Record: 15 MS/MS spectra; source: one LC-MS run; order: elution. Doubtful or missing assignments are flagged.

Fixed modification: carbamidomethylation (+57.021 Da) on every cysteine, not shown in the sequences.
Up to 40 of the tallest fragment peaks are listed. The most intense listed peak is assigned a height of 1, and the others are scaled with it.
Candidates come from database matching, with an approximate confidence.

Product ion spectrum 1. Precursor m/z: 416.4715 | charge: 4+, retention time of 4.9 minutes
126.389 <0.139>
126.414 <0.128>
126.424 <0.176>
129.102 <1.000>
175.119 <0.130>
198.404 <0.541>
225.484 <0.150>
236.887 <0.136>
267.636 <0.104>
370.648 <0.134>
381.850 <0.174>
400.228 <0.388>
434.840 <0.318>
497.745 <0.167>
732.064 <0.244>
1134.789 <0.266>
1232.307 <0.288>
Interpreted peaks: 175.119 y(1) +R | 267.636 y(5)(2+)
Possible sequences: {"KASWVEIPFASSGQR": "about even"}

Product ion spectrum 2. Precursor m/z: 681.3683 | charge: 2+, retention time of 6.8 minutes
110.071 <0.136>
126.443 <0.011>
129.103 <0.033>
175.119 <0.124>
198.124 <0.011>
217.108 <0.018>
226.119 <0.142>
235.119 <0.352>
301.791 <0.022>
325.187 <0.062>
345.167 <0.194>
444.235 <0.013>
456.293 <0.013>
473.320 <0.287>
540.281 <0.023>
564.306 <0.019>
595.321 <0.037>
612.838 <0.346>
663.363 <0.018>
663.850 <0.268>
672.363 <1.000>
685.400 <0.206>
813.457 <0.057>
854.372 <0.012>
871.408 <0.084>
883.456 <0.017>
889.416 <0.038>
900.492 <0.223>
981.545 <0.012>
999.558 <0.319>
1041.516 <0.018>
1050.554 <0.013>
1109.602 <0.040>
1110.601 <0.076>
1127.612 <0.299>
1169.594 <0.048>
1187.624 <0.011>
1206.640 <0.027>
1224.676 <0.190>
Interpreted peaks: 175.119 y(1) +R | 473.320 y(4) +GLK | 685.400 y(6) +PD | 813.457 y(7) +Q | 900.492 y(8) +S | 999.558 y(9) +V | 1127.612 y(10) +Q | 1224.676 y(11) +P | 612.838 y(11)(2+) | 235.119 b(2) +HP | 889.416 b(8) | 1187.624 b(11) +GLK | 456.293 y(4)-NH3 | 883.456 y(8)-NH3 | 981.545 y(9)-H2O | 1109.602 y(10)-H2O | 1110.601 y(10)-NH3 | 217.108 b(2)-H2O | 345.167 b(3)-H2O | 444.235 b(4)-H2O | 871.408 b(8)-H2O | 1041.516 b(10)-H2O | 672.363 precursor-H2O(2+) | 198.124 internal PQ-CO | 226.119 internal PQ | 325.187 internal PQV | 540.281 internal PQVSQ | 110.071 imm H
Possible sequences: {"HPQVSQPDGLKR": "almost certain"}
Elemental formula: C58H96N20O18
Species: Sordaria macrospora

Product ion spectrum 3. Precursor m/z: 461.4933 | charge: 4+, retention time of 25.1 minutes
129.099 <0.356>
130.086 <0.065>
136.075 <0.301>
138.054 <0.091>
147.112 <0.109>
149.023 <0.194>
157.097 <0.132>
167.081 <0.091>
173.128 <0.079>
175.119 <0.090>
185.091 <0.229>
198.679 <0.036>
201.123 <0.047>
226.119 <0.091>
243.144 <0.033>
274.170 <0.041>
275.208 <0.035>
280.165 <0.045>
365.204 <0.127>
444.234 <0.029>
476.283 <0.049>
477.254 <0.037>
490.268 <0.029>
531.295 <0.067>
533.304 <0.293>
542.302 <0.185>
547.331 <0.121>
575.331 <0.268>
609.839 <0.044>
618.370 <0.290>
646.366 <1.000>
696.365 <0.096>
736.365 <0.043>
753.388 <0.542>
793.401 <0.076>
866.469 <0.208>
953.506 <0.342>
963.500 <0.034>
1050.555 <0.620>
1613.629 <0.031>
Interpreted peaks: 147.112 y(1) +K | 275.208 y(2) +K | 476.283 y(4) +SN | 533.304 y(5) +G | 696.365 y(6) +Y | 753.388 y(7) +G | 866.469 y(8) +I | 953.506 y(9) +S | 477.254 y(9)(2+) | 1050.555 y(10) +P | 575.331 b(5) | 646.366 b(6) +A | 793.401 b(7) +M(ox) | 130.086 y(1)-NH3 | 736.365 y(7)-NH3 | 444.234 b(4)-H2O | 547.331 a(5) | 618.370 a(6) | 157.097 internal PS-CO | 167.081 internal PS-H2O | 173.128 internal SI-CO | 185.091 internal PS | 201.123 internal SI | 243.144 internal NK | 136.075 imm Y
Possible sequences: {"FRGTLAM(ox)PSIGYGSNKK": "almost certain"}
Elemental formula: C81H131N23O24S
Species: Sordaria macrospora

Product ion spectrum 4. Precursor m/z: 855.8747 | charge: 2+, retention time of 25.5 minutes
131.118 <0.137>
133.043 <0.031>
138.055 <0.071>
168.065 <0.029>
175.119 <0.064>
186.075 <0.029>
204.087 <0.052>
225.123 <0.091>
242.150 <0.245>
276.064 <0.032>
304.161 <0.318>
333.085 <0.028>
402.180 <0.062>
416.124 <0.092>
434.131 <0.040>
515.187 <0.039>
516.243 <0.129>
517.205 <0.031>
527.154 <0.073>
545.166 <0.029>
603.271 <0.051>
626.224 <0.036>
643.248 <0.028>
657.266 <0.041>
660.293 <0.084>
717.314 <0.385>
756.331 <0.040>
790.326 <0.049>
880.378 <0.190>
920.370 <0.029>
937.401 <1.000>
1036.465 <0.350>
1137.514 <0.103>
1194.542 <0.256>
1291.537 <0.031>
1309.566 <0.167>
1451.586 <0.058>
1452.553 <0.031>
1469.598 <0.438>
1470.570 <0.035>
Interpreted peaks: 175.119 y(1) +R | 304.161 y(2) +E | 516.243 y(4) +PD | 603.271 y(5) +S | 660.293 y(6) +G | 717.314 y(7) +G | 880.378 y(8) +Y | 937.401 y(9) +G | 1036.465 y(10) +V | 1137.514 y(11) +T | 1194.542 y(12) +G | 1309.566 y(13) +D | 1469.598 y(14) +C | 242.150 b(2) +LQ | 402.180 b(3) +C | 517.205 b(4) +D | 920.370 y(9)-NH3 | 1451.586 y(14)-H2O | 1452.553 y(14)-NH3 | 790.326 y(15)-H2O(2+) | 225.123 b(2)-NH3 | 657.266 b(6)-H2O | 756.331 b(7)-H2O | 276.064 internal CD | 333.085 internal CDG | 434.131 internal CDGT | 133.043 imm C(cam)
Possible sequences: {"LQCDGTVGYGGSPDER": "almost certain"}
Elemental formula: C69H107N21O28S
Species: Sordaria macrospora

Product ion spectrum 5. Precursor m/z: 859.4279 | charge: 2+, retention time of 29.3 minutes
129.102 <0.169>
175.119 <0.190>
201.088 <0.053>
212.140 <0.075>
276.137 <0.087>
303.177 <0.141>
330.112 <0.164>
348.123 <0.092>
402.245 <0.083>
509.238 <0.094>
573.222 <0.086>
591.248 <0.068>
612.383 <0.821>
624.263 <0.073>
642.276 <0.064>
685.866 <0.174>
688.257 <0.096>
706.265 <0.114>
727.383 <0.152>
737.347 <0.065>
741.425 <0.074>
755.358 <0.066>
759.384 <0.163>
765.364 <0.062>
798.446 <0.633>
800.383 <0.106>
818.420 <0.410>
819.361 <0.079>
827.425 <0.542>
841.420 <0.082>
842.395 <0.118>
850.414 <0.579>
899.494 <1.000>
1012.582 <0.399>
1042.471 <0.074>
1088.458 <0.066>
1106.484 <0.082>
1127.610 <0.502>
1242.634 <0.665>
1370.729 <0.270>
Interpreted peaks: 175.119 y(1) +R | 303.177 y(2) +Q | 402.245 y(3) +V | 612.383 y(5) +PL | 741.425 y(6) +E | 798.446 y(7) +G | 899.494 y(8) +T | 1012.582 y(9) +I | 1127.610 y(10) +D | 1242.634 y(11) +D | 1370.729 y(12) +K | 685.866 y(12)(2+) | 759.384 y(13)(2+) +M(ox) | 201.088 b(2) +EA | 348.123 b(3) +M(ox) | 591.248 b(5) +KD | 706.265 b(6) +D | 819.361 b(7) +I | 727.383 y(13)-CH4SO(2+) | 330.112 b(3)-H2O | 642.276 b(6)-CH4SO | 688.257 b(6)-H2O | 755.358 b(7)-CH4SO | 1042.471 b(10)-CH4SO | 1088.458 b(10)-H2O | 827.425 precursor-CH4SO(2+) | 850.414 precursor-H2O(2+) | 276.137 internal M(ox)K
Possible sequences: {"EAM(ox)KDDITGEPLVQR": "almost certain"}
Elemental formula: C71H120N20O27S
Species: Sordaria macrospora

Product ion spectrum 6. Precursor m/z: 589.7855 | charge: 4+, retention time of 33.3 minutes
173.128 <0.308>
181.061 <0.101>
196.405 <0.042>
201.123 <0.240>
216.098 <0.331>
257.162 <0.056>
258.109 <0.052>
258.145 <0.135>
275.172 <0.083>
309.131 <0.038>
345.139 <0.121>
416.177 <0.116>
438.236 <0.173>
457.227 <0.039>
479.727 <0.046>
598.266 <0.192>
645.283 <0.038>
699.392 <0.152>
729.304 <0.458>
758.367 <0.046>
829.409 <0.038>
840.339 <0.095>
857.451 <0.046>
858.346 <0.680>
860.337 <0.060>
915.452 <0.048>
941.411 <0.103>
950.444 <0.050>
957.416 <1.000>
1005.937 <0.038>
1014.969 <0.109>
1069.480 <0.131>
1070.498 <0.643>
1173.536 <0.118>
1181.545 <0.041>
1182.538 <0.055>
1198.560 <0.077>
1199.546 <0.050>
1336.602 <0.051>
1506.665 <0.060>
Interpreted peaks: 275.172 y(2) +QK | 438.236 y(3) +Y | 598.266 y(4) +C | 729.304 y(5) +M | 858.346 y(6) +E | 957.416 y(7) +V | 1070.498 y(8) +I | 1198.560 y(9) +Q | 201.123 b(2) +LS | 257.162 y(2)-H2O | 258.145 y(2)-NH3 | 840.339 y(6)-H2O | 173.128 a(2) | 216.098 internal SQ | 258.109 internal QE | 309.131 internal HGN | 345.139 internal SQE | 416.177 internal SQEA
Possible sequences: {"LSQEALAHGNHQIVEMCYQK": "almost certain"}
Elemental formula: C100H158N30O32S2
Species: Sordaria macrospora

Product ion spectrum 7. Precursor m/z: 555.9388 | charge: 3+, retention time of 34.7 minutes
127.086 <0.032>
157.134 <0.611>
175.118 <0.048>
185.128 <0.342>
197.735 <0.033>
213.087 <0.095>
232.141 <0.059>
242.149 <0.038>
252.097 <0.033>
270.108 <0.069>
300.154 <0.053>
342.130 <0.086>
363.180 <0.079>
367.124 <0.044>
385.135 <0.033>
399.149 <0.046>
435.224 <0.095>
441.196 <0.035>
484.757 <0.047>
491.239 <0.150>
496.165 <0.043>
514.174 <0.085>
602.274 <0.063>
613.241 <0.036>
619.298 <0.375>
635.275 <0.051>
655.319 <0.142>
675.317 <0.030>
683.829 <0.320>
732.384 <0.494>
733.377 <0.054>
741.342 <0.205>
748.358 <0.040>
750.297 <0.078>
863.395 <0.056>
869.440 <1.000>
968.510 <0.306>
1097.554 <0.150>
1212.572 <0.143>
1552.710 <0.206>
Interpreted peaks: 175.118 y(1) +R | 232.141 y(2) +G | 363.180 y(3) +M | 491.239 y(4) +Q | 619.298 y(5) +Q | 732.384 y(6) +L | 869.440 y(7) +H | 435.224 y(7)(2+) | 968.510 y(8) +V | 484.757 y(8)(2+) | 1097.554 y(9) +E | 1212.572 y(10) +D | 655.319 y(11)(2+) +P | 683.829 y(12)(2+) +G | 741.342 y(13)(2+) +D | 1552.710 y(14) +A | 185.128 b(2) +LA | 300.154 b(3) +D | 602.274 y(5)-NH3 | 675.317 y(12)-NH3(2+) | 157.134 a(2) | 213.087 internal PD | 242.149 internal LQ | 270.108 internal DGP | 342.130 internal PDE | 385.135 internal DGPD | 399.149 internal GPDE | 441.196 internal PDEV
Possible sequences: {"LADGPDEVHLQQMGR": "almost certain"}
Elemental formula: C69H112N22O24S
Species: Sordaria macrospora

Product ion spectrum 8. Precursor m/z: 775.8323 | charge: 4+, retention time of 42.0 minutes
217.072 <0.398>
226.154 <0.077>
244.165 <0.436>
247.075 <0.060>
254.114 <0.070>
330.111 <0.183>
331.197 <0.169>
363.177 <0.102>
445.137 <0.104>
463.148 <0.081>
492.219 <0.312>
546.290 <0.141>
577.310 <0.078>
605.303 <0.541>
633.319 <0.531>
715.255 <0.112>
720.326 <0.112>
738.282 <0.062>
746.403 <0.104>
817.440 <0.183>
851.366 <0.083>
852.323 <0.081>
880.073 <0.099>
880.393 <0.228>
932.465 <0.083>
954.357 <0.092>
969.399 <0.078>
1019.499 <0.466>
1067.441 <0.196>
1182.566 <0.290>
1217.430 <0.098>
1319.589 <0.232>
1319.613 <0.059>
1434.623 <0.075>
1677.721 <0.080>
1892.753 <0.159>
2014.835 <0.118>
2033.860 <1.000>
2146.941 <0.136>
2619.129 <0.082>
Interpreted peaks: 244.165 y(2) +PK | 331.197 y(3) +S | 546.290 y(6) +GSA | 633.319 y(7) +S | 746.403 y(8) +I | 817.440 y(9) +A | 932.465 y(10) +D | 1019.499 y(11) +S | 1182.566 y(12) +Y | 1319.613 y(13) +H | 1677.721 y(16) +NED | 2033.860 y(20) | 2146.941 y(21) +L | 1319.589 y(26)(2+) | 463.148 b(4) | 954.357 b(9) | 1067.441 b(10) +L | 226.154 y(2)-H2O | 330.111 b(3)-H2O | 445.137 b(4)-H2O | 247.075 internal MD | 363.177 internal PGAH | 492.219 internal PGAHE | 605.303 internal PGAHEL
Possible sequences: {"DTMDPGAHELPGSDNEDHYSDAISGSASPK": "almost certain"}
Elemental formula: C127H190N36O53S
Species: Sordaria macrospora

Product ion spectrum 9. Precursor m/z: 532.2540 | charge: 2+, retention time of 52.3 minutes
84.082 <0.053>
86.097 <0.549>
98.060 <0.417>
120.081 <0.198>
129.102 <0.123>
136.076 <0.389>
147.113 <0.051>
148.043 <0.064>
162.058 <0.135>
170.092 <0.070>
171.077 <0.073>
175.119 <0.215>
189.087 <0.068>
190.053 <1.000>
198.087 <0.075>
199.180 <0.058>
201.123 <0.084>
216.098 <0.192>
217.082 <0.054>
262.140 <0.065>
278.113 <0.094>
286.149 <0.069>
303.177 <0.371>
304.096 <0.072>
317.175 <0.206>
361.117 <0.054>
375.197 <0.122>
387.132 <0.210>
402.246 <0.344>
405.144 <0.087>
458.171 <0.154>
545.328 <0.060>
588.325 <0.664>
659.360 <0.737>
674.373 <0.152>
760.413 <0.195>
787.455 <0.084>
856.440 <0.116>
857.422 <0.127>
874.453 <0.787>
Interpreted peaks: 175.119 y(1) +R | 303.177 y(3) +GA | 402.246 y(4) +V | 588.325 y(5) +W | 659.360 y(6) +A | 760.413 y(7) +T | 874.453 y(8) +N | 190.053 b(1) +(ac)-M(ox) | 304.096 b(2) +N | 405.144 b(3) +T | 286.149 y(3)-NH3 | 856.440 y(8)-H2O | 857.422 y(8)-NH3 | 387.132 b(3)-H2O | 458.171 b(4)-H2O | 162.058 a(1) | 198.087 internal NT-H2O | 216.098 internal NT
Possible sequences: {"(ac)-M(ox)NTAWVGAR": "almost certain"}
Elemental formula: C45H70N14O14S
Species: Sordaria macrospora
Probably mixed in: GGYLEGLIDK [z=2] - 147.113 y(1) | 262.140 y(2) | 278.113 b(3) | 545.328 y(5) | 674.373 y(6) | 787.455 y(7)

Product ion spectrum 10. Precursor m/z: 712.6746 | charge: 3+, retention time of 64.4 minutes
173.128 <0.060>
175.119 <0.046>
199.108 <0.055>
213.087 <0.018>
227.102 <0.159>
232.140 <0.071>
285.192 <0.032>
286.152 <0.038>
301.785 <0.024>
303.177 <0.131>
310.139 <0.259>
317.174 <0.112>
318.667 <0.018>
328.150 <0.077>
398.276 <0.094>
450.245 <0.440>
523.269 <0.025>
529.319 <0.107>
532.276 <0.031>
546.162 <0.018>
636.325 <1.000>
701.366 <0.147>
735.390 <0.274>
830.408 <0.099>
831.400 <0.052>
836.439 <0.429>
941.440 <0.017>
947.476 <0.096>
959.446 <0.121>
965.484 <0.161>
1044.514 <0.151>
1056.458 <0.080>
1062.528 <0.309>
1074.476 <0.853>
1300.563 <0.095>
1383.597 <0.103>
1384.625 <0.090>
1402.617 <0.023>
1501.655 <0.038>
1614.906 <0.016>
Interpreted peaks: 175.119 y(1) +R | 232.140 y(2) +G | 303.177 y(3) +A | 450.245 y(4) +F | 636.325 y(5) +W | 318.667 y(5)(2+) | 735.390 y(6) +V | 836.439 y(7) +T | 965.484 y(8) +E | 1062.528 y(9) +P | 285.192 b(3) +KGV | 398.276 b(4) +L | 529.319 b(5) +M | 701.366 b(7) +GD | 830.408 b(8) +E | 959.446 b(9) +E | 1074.476 b(10) +D | 1300.563 b(12) +PE | 286.152 y(3)-NH3 | 947.476 y(8)-H2O | 941.440 b(9)-H2O | 1056.458 b(10)-H2O | 1383.597 b(13)-H2O | 199.108 internal PE-CO | 213.087 internal DP | 227.102 internal PE | 310.139 internal PET-H2O | 328.150 internal PET
Possible sequences: {"KGVLMGDEEDPETVWFAGR": "almost certain"}
Elemental formula: C94H142N24O31S
Species: Sordaria macrospora

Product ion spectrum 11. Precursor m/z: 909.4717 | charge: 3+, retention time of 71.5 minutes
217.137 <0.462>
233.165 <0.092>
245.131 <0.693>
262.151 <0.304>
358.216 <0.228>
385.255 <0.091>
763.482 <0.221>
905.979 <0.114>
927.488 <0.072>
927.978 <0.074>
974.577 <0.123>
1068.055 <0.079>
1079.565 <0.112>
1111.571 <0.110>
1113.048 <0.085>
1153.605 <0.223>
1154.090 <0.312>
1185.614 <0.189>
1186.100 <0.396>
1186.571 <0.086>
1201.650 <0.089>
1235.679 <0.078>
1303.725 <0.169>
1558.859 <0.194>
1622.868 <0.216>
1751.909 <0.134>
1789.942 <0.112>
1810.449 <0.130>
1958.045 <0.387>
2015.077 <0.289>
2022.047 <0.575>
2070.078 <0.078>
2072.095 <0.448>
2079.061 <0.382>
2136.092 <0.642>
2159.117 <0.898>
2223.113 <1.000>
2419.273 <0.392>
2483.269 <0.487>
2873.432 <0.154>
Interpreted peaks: 385.255 y(3) +PIR | 1622.868 y(15) | 1751.909 y(16) +E | 1068.055 y(21)(2+) | 1111.571 y(22)(2+) +S | 245.131 b(2) +IM | 358.216 b(3) +L | 1079.565 y(22)-CH4SO(2+) | 217.137 a(2)
Possible sequences: {"IMLFSGGPATEGPGM(ox)VVGPELREPIR": "highly likely"}
Elemental formula: C120H196N32O36S2
Species: Sordaria macrospora

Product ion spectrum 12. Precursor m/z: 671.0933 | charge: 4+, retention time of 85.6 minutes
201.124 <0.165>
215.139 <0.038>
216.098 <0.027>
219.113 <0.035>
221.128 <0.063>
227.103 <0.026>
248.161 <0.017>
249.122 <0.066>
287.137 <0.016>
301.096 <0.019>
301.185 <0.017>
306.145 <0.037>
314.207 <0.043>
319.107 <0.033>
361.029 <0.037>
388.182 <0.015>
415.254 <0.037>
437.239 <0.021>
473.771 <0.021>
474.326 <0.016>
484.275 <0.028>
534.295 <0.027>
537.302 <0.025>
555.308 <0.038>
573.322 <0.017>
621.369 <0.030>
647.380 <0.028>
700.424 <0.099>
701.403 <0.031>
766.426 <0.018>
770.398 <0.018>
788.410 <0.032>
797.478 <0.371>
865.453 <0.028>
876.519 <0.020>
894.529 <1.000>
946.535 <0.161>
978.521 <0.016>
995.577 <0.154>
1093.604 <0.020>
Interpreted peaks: 248.161 y(2) +TK | 474.326 y(4) +IL | 700.424 y(6) +PE | 797.478 y(7) +P | 894.529 y(8) +P | 995.577 y(9) +T | 201.124 b(2) +SL | 314.207 b(3) +L | 415.254 b(4) +T | 573.322 b(6) +SA | 788.410 b(8) +QS | 876.519 y(8)-H2O | 484.275 b(5)-H2O | 555.308 b(6)-H2O | 770.398 b(8)-H2O | 215.139 internal LT | 216.098 internal QS | 219.113 internal AF | 227.103 internal PE | 287.137 internal SAQ | 301.096 internal CSA-H2O | 306.145 internal SAF | 319.107 internal CSA | 388.182 internal TSAQ | 437.239 internal PPEI | 534.295 internal PPPEI | 647.380 internal PPPEIL
Possible sequences: {"SLLTSAQSFCSAFASQTPPPEILTK": "highly likely"}
Elemental formula: C119H189N29O39S
Species: Sordaria macrospora

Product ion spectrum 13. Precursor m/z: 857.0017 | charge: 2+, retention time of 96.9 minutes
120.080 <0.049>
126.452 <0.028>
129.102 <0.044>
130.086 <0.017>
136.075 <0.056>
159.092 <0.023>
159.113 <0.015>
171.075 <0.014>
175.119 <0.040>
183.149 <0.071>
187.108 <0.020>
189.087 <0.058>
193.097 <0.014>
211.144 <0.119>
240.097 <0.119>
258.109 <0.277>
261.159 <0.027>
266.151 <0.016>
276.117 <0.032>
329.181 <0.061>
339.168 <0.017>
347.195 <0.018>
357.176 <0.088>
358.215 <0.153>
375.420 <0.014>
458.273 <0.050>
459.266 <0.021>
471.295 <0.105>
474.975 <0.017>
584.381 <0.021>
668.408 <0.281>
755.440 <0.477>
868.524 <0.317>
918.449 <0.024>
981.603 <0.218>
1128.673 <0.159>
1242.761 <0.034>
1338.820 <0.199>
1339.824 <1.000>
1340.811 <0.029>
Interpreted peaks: 175.119 y(1) +R | 458.273 y(4) +PVS | 668.408 y(6) +PL | 755.440 y(7) +S | 868.524 y(8) +L | 981.603 y(9) +L | 1128.673 y(10) +F | 1338.820 y(12) +PL | 189.087 b(2) +TS | 276.117 b(3) +S | 171.075 b(2)-H2O | 258.109 b(3)-H2O | 357.176 b(4)-H2O | 159.113 internal SV-CO | 183.149 internal PL-CO | 187.108 internal SV | 211.144 internal PL | 261.159 internal LF | 471.295 internal PLFL | 584.381 internal PLFLL | 120.080 imm F
Possible sequences: {"TSSVPLFLLSPLPVSR": "almost certain"}
Elemental formula: C80H133N19O22
Species: Sordaria macrospora

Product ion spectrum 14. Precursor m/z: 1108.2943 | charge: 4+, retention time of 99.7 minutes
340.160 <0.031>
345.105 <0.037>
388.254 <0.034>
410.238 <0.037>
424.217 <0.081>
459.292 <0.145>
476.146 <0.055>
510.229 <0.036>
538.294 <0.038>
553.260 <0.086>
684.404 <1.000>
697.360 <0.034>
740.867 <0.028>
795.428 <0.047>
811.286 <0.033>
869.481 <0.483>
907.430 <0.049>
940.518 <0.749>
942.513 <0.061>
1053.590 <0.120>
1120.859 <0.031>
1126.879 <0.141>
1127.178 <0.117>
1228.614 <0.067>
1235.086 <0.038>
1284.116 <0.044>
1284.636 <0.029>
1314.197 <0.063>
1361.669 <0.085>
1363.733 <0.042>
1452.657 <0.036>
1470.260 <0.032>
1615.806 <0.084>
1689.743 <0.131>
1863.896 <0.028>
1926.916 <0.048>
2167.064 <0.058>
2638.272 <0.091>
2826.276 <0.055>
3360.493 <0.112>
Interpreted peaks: 388.254 y(3) +LQK | 459.292 y(4) +A | 684.404 y(6) +PQ | 869.481 y(8) +GQ | 940.518 y(9) +A | 1053.590 y(10) +I | 1863.896 y(17) | 424.217 b(4) | 553.260 b(5) +E | 1228.614 b(12) | 740.867 b(14)(2+) +HD | 907.430 b(17)(2+) +FEG | 1926.916 b(18) +L | 1284.116 b(23)(2+) | 2638.272 b(24) +A | 795.428 y(7)-NH3 | 1361.669 b(25)-NH3(2+) | 3360.493 b(30)-NH3 | 345.105 internal DND | 410.238 internal PQAL | 476.146 internal MDND | 538.294 internal PQALQ
Possible sequences: {"(pyro)-QAIQEGSPAHIIHDFEGLLQYHVATYMDNDIAGQPQALQK": "highly likely"}
Elemental formula: C197H297N53O62S
Species: Sordaria macrospora

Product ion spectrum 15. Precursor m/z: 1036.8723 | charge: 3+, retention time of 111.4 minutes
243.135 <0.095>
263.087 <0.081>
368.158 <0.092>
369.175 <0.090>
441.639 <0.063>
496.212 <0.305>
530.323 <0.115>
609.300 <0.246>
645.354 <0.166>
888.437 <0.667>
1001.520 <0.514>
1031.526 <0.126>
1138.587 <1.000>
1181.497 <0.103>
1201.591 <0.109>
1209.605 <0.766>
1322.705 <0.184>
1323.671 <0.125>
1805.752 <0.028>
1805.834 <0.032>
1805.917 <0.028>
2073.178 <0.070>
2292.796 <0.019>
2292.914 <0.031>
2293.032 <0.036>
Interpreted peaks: 530.323 y(4) | 645.354 y(5) +D | 888.437 y(7) +QD | 1001.520 y(8) +I | 1138.587 y(9) +H | 1209.605 y(10) +A | 1322.705 y(11) +I | 368.158 b(3) +(pyro)-QQQ | 496.212 b(4) +Q | 609.300 b(5) +L | 1201.591 b(10)
Possible sequences: {"(pyro)-QQQQLLNHEVTELLEIAHIQDDLLER": "highly likely"}
Elemental formula: C135H218N38O46
Species: Sordaria macrospora

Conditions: The sample under study is from Sordaria macrospora. Conditions of this sample: strain: R19027 (wild type); genotype: wild type; genome: PRJNA391581; material: mycelium; time: 7 days; medium: BMM liquid medium; method: trypsin digestion, pH 8. Cleaved with trypsin.